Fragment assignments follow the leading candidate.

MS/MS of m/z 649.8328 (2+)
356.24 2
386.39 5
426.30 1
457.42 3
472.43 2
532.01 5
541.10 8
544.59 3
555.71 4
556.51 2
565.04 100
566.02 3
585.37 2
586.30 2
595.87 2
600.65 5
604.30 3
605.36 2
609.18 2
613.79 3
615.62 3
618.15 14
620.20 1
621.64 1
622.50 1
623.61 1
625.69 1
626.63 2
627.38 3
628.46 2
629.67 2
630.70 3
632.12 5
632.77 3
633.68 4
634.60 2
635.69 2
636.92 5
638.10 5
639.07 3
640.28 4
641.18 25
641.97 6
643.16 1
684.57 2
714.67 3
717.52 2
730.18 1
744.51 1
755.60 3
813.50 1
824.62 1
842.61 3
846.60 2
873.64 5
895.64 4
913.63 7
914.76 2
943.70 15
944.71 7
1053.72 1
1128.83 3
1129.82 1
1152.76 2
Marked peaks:
- 386.39: y4
- 457.42: y5 +A
- 544.59: y6 +S
- 615.62: y7 +A
- 873.64: y9 +EE
- 1128.83: y12 +PSA
- 565.04: y12²⁺
- 600.65: y13²⁺ +A
- 755.60: b8
- 842.61: b9 +S
- 913.63: b10 +A
- 895.64: b10-H2O
- 641.18: precursor-H2O²⁺
- 914.76: b10 isotope
- 1129.82: y12 isotope
Candidate sequences: {"VAPSAEEASAPAAK": "almost certain"}
Modifications: none
Molecular formula: C55H91N15O21
Calculated monoisotopic mass: 1297.6514 Da
Precursor mass error: -0.3 ppm
Observed mass: 1297.651 Da
Order not shown by the fragments: P3-A5, P11-K14

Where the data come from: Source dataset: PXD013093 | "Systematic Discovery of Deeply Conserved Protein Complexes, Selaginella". Species of origin: Selaginella moellendorffii. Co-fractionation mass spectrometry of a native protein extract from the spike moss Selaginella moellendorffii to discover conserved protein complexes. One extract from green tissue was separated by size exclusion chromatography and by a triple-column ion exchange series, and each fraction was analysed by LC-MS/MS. Sample details: run type: fraction series; material: green tissue; extract: native protein extract, size exclusion chromatography; fraction: SEC fraction 26. The proteins underwent trypsin digestion. Mass spectrometer: Orbitrap Fusion Lumos. Fragment masses are of low resolution, good to about 0.5 m/z.